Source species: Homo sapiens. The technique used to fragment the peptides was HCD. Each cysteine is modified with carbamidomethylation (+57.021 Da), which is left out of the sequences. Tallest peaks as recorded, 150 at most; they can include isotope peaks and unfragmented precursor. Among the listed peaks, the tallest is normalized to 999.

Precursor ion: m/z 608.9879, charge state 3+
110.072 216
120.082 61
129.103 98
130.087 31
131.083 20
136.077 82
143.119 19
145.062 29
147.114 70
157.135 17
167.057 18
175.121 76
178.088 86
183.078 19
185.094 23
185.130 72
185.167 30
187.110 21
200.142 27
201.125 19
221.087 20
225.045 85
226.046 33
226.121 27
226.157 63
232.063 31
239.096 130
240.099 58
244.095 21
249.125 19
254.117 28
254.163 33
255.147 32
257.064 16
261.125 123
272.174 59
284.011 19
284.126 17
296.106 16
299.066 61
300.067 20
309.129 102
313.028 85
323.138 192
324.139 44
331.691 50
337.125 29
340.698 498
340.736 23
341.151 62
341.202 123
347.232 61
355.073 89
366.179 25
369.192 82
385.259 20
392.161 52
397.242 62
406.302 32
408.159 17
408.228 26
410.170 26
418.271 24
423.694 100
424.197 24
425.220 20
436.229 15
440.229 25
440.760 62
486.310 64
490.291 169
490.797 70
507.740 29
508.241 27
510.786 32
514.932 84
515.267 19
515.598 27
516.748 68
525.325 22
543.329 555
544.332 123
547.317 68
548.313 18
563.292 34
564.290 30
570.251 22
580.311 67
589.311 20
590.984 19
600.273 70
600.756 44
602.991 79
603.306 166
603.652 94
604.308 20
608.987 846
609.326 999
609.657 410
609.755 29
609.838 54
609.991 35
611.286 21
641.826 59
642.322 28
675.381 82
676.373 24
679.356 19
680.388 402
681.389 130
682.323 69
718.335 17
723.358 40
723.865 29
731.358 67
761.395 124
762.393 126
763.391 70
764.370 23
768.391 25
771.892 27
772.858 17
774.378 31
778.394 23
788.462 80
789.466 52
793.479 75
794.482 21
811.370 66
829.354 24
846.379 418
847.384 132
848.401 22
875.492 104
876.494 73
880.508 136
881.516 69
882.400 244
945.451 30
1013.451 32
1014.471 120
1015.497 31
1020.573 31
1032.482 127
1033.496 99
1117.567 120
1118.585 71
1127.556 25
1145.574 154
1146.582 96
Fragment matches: 175.121 is y1, 272.174 is y2, 385.259 is y3, 486.310 is y4, 543.329 is y5, 680.388 is y6, 340.698 is y6++, 793.479 is y7, 397.242 is y7++, 880.508 is y8, 440.760 is y8++, 490.291 is y9++, 254.163 is b2, 369.192 is b3, 440.229 is b4, 731.358 is b6, 366.179 is b6++, 846.379 is b7, 423.694 is b7++, 945.451 is b8, 1032.482 is b9, 516.748 is b9++, 1145.574 is b10, 641.826 is b11++, 255.147 is y2-NH3, 525.325 is y5-H2O, 331.691 is y6-H2O++, 829.354 is b7-NH3, 1014.471 is b9-H2O, 507.740 is b9-H2O++, 1127.556 is b10-H2O, 768.391 is b14-H2O++, 1117.567 is a10, 602.991 is parent-H2O+++, 603.306 is parent-NH3+++, 608.987 is parent+++, 187.110 is VS internal, 201.125 is SI internal, 244.095 is QD internal, 284.126 is PDA internal, 110.072 is Imm-H, 136.077 is Imm-Y, 341.202 is y6++ isotope, 424.197 is b7++ isotope, 490.797 is y9++ isotope, 508.241 is b9-H2O++ isotope, 544.332 is y5 isotope, 609.326 is parent+++ isotope, 609.657 is parent+++ 2nd isotope, 609.991 is parent+++ 3rd isotope, 642.322 is b11++ isotope, 681.389 is y6 isotope, 794.482 is y7 isotope, 847.384 is b7 isotope, 881.516 is y8 isotope, 1146.582 is b10 isotope
Likeliest peptide: RPDAYQDVSIHGTLPR, firm, 99%
Mods: none | Elemental formula: C79H125N25O25 | Calculated monoisotopic mass: 1823.9278 Da | Precursor error: +7.7 ppm | Precursor neutral mass: 1823.942 Da | Order taken from the database: R1-P2, Y5-Q6